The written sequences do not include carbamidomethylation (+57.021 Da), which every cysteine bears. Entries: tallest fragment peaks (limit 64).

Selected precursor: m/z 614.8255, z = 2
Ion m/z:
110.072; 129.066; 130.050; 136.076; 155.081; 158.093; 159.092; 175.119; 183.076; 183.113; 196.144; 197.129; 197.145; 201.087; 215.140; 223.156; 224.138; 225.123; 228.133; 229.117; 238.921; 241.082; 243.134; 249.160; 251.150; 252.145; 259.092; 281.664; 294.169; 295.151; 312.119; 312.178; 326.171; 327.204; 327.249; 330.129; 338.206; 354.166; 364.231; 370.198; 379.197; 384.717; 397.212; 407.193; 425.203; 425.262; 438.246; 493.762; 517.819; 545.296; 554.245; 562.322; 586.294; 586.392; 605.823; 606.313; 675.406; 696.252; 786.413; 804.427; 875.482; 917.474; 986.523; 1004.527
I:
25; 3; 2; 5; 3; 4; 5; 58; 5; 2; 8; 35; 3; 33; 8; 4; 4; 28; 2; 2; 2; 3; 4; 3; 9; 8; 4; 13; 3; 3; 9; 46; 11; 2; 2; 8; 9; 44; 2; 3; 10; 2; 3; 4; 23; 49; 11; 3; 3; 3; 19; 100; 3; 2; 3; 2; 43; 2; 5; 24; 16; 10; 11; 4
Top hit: [-17.0265]-QLEAEIHLHR 99%
Calculated monoisotopic mass: 1227.6360 Da
Precursor mass error: +0.3 ppm
Intensity explained: 83%
Cleavages seen: 8 of 9
Observed mass: 1227.636 Da
Residues the ladder does not order: Q1-L2
Matched peaks: y1 = 175.119, y2 = 312.178, y3 = 425.262, y4 = 562.322, y5 = 675.406, y5 2+ = 338.206, y7 = 875.482, y7 2+ = 438.246, y8 = 1004.527, b2 = 225.123, b3 = 354.166, b4 = 425.203, b5 = 554.245, b8 = 917.474, y1-NH3 = 158.093, y2-H2O = 294.169, y2-NH3 = 295.151, y4-NH3 = 545.296, y8-H2O = 986.523, y8-H2O 2+ = 493.762, b4-H2O = 407.193, a2 = 197.129, a3 = 326.171, precursor-H2O 2+ = 605.823, precursor-NH3 2+ = 606.313, EA-H2O internal = 183.076, EA internal = 201.087, LE-CO internal = 215.140, IH-CO internal = 223.156, LE internal = 243.134, IH internal = 251.150, EAE-H2O internal = 312.119, EAE internal = 330.129, IHL internal = 364.231, imm H = 110.072

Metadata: Taxon: Homo sapiens. The experiment used HCD for fragmentation.